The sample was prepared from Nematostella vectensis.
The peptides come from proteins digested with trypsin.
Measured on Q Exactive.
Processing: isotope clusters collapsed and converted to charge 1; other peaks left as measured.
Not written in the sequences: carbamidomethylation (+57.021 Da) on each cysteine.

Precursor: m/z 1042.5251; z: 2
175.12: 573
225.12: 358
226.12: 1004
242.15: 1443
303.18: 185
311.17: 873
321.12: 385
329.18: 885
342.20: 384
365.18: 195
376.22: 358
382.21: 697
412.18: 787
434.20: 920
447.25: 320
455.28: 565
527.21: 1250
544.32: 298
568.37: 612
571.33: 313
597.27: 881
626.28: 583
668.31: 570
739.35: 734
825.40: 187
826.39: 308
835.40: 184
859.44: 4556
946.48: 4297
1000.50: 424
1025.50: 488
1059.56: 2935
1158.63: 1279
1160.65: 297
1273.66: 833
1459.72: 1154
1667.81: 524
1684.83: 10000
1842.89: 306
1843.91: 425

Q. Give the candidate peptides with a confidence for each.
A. IQSAPQGEDVLSPSMQLQR [almost certain]

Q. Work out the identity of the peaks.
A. 175.12 y1, 225.12 b2-NH3, 226.12 internal PQ, 242.15 b2, 303.18 y2, 311.17 b3-H2O, 329.18 b3, 382.21 b4-H2O, 412.18 internal PQGE, 527.21 internal PQGED, 544.32 y4, 626.28 internal PQGEDV, 859.44 y7, 946.48 y8, 1025.50 b10, 1059.56 y9, 1158.63 y10, 1273.66 y11, 1459.72 y13, 1667.81 y15-NH3, 1684.83 y15, 1842.89 y17

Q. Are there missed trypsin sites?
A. No.

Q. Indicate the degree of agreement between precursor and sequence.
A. The error is -0.6 ppm, given a calculated m/z of 1042.5257.

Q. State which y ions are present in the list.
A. y1, y2, y4, y7, y8, y9, y10, y11, y13, y15 and y17.

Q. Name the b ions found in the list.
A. b2, b3 and b10.